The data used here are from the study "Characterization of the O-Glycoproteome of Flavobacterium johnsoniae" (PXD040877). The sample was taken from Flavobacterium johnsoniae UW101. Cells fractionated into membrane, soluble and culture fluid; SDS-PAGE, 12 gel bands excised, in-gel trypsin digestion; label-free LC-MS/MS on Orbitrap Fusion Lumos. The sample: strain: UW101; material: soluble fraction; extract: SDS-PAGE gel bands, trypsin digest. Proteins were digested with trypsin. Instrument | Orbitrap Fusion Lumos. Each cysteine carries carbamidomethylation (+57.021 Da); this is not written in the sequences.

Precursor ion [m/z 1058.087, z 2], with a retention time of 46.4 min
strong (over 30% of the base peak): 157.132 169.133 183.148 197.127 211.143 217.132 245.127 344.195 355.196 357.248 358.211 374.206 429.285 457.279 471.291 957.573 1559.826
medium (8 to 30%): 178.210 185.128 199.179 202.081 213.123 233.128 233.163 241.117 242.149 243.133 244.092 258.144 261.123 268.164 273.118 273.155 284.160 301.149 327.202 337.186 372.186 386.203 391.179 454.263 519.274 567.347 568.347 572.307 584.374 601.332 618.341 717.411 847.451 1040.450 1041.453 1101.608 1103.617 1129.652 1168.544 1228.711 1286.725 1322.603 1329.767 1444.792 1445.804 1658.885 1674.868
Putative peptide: VPFIVDN[Deamidated]TVATPYLLNPIK (confidence 99%)
Modified residues: deamidation on N7 | Calculated monoisotopic mass: 2114.1663 Da | Share of listed intensity explained: 47% | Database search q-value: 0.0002 | Organism: Flavobacterium johnsoniae
Fragment matches: y3 at 357.248 | y4 at 471.291 | y5 at 584.374 | y8 at 957.573 | y10 at 1129.652 | y12 at 1329.767 | y13 at 1444.792 | y14 at 1559.826 | y15 at 1658.885 | b2 at 197.127 | b3 at 344.195 | b4 at 457.279 | y4-NH3 at 454.263 | y5-NH3 at 567.347 | a2 at 169.133 | a4 at 429.285 | internal PFI at 358.211 | internal PYL at 374.206 | internal PFIVD at 572.307 | internal PYLLN at 601.332 | y13 iso1 at 1445.804